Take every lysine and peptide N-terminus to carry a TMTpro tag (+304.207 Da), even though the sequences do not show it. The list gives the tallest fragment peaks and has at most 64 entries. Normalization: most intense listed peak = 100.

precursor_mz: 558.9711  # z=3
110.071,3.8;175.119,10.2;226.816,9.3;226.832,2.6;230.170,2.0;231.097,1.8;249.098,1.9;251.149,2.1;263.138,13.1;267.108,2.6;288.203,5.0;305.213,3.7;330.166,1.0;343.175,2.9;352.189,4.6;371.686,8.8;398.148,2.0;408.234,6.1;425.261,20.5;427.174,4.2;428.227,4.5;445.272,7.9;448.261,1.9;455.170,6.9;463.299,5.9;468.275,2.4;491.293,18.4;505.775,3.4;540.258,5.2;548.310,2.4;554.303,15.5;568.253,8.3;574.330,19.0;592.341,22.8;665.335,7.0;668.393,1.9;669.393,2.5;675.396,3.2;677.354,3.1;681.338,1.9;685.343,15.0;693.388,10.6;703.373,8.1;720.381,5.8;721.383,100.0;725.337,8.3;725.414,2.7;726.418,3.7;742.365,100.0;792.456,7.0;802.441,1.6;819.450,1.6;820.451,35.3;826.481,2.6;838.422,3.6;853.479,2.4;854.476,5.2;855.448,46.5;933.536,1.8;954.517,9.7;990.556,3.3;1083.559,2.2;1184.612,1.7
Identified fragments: 110.071 is immonium H; 175.119 is y1; 231.097 is int(TE); 249.098 is int(EH-H2O); 251.149 is int(HI); 267.108 is int(EH); 288.203 is y2; 305.213 is tag ion; 330.166 is int(TEV); 343.175 is y5++; 371.686 is y6++; 398.148 is int(MEH); 408.234 is y3-NH3; 425.261 is y3; 428.227 is y7++; 455.170 is int(GMEH); 463.299 is a1; 491.293 is b1; 554.303 is y4; 574.330 is b2-H2O; 592.341 is b2; 685.343 is y5; 693.388 is a3; 703.373 is b3-H2O; 721.383 is b3; 725.337 is y6-NH3; 742.365 is y6; 792.456 is a4; 802.441 is b4-H2O; 820.451 is b4; 838.422 is y7-NH3; 855.448 is y7; 933.536 is b5; 954.517 is y8; 990.556 is b6; 1083.559 is y9; 1184.612 is y10
Proposed peptides:
1. WTEVIGMEHIR (prob. 99%)
Modified residues: only the fixed ones
Elemental formula: C69[13C]7H120N18[15N]2O20S
Calculated monoisotopic mass: 1673.8884 Da
Error: +1.8 ppm
Explained intensity: 82%
Backbone bonds with an ion: 10 of 10
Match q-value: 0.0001
Residues whose order the peaks leave open: none

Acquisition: Digest: trypsin. Instrument = Orbitrap Fusion Lumos.